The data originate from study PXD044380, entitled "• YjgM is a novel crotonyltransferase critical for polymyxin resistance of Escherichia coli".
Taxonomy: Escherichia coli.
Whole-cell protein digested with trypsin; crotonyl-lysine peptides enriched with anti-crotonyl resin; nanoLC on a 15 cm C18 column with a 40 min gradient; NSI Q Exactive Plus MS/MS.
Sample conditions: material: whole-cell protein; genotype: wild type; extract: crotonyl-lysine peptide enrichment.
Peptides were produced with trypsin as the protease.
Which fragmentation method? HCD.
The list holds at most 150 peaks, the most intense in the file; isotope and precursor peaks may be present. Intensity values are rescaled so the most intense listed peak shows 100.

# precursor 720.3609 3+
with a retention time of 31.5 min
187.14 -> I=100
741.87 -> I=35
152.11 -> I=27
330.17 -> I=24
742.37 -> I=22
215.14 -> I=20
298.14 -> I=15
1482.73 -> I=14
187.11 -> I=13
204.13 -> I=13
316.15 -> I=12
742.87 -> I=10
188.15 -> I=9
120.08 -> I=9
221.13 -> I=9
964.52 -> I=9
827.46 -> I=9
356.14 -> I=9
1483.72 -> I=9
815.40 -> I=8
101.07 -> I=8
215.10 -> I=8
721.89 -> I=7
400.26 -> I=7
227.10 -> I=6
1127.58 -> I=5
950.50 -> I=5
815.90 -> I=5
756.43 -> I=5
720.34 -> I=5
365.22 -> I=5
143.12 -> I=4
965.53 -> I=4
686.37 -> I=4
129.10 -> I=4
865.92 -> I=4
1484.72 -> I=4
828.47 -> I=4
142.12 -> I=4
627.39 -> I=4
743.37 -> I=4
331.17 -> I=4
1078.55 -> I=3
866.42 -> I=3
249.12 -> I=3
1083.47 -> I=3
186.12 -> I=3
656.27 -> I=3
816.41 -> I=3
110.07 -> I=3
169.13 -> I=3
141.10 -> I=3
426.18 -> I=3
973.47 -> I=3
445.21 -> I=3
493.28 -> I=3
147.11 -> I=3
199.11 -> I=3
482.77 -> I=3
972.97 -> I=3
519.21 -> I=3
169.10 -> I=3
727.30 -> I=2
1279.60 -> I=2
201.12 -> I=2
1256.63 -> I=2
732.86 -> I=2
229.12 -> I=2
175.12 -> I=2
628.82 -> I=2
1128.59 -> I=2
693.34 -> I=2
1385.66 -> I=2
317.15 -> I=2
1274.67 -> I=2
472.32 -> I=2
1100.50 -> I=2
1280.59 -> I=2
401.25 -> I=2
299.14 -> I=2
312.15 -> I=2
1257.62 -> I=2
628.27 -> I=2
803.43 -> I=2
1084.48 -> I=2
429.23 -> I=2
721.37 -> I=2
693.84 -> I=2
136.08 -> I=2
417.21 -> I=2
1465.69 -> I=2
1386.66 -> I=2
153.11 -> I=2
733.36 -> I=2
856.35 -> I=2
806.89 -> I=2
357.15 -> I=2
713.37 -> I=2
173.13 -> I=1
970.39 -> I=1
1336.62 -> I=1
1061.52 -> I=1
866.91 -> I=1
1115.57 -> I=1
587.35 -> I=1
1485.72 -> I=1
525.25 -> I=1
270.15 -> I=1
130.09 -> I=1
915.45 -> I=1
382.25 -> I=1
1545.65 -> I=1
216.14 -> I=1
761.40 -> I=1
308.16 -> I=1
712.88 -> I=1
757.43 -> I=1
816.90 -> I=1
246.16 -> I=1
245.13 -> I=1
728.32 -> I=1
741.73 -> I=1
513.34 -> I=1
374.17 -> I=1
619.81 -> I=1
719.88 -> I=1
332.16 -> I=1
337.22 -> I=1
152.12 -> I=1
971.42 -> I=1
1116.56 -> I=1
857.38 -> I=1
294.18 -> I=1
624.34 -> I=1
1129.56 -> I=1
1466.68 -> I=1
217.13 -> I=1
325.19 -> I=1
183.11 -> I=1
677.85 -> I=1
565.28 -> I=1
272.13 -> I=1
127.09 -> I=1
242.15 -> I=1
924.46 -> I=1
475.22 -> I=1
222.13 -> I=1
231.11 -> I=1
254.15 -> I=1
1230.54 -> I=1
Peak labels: y1 147.11; y2 204.13; y3 400.26; y4 513.34; y5 627.39; y6 756.43; y7 827.46; y8 964.52; y8²⁺ 482.77; y9 1127.58; y10 1256.63; y10²⁺ 628.82; y11 1385.66; y11²⁺ 693.34; y12 1482.73; y12²⁺ 741.87; y13²⁺ 815.40; y14²⁺ 865.92; y15²⁺ 915.45; y16²⁺ 972.97; b2 215.14; b3 330.17; b4 429.23; y1-H2O 129.10; y1-NH3 130.09; y2-H2O 186.12; y2-NH3 187.11; y3-H2O 382.25; y10-H2O²⁺ 619.81; y12-NH3 1465.69; y12-H2O²⁺ 732.86; y13-NH3²⁺ 806.89; b3-H2O 312.15; a2 187.14; internal-VT-CO 173.13; internal-VT-H2O 183.11; internal-PE-CO 199.11; internal-VT 201.12; internal-DV 215.10; internal-FP-CO 217.13; internal-TF-CO 221.13; internal-PE 227.10; internal-ID 229.12; internal-TF-H2O 231.11; internal-FP 245.13; internal-TF 249.12; internal-K[+68.0262]G 254.15; internal-DVT-H2O 298.14; internal-DVT 316.15; internal-PEE 356.14; internal-FPE 374.17; internal-TFPE 475.22; internal-PEEY 519.21; internal-PEEYH 656.27; internal-PEEYHA 727.30; imm(H) 110.07; imm(F) 120.08; imm(Y) 136.08; a2 13C 188.15; b2 13C 216.14; internal-TF-CO 13C 222.13; internal-DVT-H2O 13C 299.14; internal-DVT 13C 317.15; b3 13C 331.17; internal-PEE 13C 357.15; y11²⁺ 13C 693.84; y12-H2O²⁺ 13C 733.36; y12²⁺ 13C 742.37; y12²⁺ 13C2 742.87; y12²⁺ 13C3 743.37; y6 13C 757.43; y13²⁺ 13C 815.90; y13²⁺ 13C2 816.41; y7 13C 828.47; y14²⁺ 13C 866.42; y14²⁺ 13C2 866.91; y8 13C 965.53; y16²⁺ 13C 973.47; y9 13C 1128.59; y10 13C 1257.62; y11 13C 1386.66; y12-NH3 13C 1466.68; y12 13C 1483.72; y12 13C2 1484.72; y12 13C3 1485.72
What it could be:
1. TIDVTFPEEYHAENLK[+68.0262]GK (0.90)
Calculated monoisotopic mass: 2158.0582 Da
Mass error: +1.2 ppm
Intensity explained: 77%
Bonds covered: 16 of 17
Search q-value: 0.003
Termini: one end was not made by the enzyme
Residues the ladder does not order: T1-I2